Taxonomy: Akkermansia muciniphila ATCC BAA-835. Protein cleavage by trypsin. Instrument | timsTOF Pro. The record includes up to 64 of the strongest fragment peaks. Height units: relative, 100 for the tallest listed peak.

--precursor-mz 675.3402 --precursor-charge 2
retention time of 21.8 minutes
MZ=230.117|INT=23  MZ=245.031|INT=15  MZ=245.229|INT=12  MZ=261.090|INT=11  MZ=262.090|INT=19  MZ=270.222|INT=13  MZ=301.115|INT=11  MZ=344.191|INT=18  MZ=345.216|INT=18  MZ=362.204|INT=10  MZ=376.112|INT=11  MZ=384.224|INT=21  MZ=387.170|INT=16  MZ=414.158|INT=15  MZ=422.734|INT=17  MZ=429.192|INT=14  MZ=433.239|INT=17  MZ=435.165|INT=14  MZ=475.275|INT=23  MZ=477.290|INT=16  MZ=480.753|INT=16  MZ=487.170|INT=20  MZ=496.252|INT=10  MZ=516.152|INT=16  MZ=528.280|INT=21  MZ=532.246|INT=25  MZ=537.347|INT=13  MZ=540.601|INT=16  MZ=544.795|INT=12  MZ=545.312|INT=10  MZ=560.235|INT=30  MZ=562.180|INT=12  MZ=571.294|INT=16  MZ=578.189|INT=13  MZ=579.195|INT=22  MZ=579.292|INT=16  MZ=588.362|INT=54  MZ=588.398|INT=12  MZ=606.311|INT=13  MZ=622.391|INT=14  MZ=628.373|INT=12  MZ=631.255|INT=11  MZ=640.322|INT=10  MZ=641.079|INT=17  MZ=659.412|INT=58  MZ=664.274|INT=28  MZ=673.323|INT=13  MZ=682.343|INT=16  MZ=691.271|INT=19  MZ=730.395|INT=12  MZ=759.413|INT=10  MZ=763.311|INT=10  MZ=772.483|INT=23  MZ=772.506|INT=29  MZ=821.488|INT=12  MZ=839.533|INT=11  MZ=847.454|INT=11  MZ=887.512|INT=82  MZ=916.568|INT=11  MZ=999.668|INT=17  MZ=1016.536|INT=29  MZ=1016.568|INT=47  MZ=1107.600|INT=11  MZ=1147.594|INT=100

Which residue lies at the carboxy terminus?
It is lysine (K).

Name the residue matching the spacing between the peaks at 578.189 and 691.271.
The spacing comes out at 113.082. That corresponds to leucine or isoleucine (L/I), residue mass 113.084.

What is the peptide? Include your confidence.
AMMEDIAILTGGK
Probability: 99%
Competing matches: none in contention

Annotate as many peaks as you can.
362.20 y4, 475.28 y5, 588.36 y6, 659.41 y7, 772.48 y8, 887.51 y9, 1016.57 y10, 1147.59 y11, 578.19 b5, 691.27 b6, 344.19 y4-H2O, 376.11 int MED, 429.19 int EDIA

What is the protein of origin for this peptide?
Chaperonin GroEL (groEL, B2UKV8), residues 286 to 298.

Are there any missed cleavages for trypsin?
Zero missed sites.

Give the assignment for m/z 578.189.
That peak, m/z 578.189, is b5: the first 5 residues (AMMED), charge 1+.